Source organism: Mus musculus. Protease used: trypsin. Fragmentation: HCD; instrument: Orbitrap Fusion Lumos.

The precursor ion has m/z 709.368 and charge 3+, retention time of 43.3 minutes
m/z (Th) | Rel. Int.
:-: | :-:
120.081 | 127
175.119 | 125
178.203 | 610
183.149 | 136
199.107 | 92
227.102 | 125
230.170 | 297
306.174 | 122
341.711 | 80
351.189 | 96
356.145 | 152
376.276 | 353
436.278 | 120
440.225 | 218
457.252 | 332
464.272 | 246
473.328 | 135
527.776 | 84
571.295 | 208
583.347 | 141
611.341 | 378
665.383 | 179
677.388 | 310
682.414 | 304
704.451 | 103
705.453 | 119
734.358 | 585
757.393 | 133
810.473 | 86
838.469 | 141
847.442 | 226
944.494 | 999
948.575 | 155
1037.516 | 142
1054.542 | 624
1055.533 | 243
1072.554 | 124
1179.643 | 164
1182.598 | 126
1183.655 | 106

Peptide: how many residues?
Residue count: 18.

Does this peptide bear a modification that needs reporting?
The answer is no.

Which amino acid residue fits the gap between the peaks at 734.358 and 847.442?
Gap of 113.084 observed, consistent with residue mass 113.084 for leucine or isoleucine (L/I).

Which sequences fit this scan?
#1 RGHIFVQTDQPIYNPGQR 99%

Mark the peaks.
immonium F at 120.08; y1 at 175.12; b5²⁺ at 306.17; b3 at 351.19; a4 at 436.28; y4-NH3 at 440.23; y4 at 457.25; b4 at 464.27; b9²⁺ at 527.78; y5 at 571.30; a5 at 583.35; b5 at 611.34; y6 at 734.36; a7 at 810.47; b7 at 838.47; y7 at 847.44; y8 at 944.49; b9-NH3 at 1037.52; b9 at 1054.54; y9-NH3 at 1055.53; y9 at 1072.55; b10 at 1182.60

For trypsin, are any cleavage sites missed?
missed=1; after R1.

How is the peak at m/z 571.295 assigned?
Peak m/z 571.295 -> y5: the last 5 residues (NPGQR), charge 1+.

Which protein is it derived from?
Complement C4-A (C4a, A0AAQ4VMX2), residues 136 to 153; the same sequence is also encoded elsewhere (other genes: 6).

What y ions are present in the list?
y1, y4, y5, y6, y7, y8 and y9.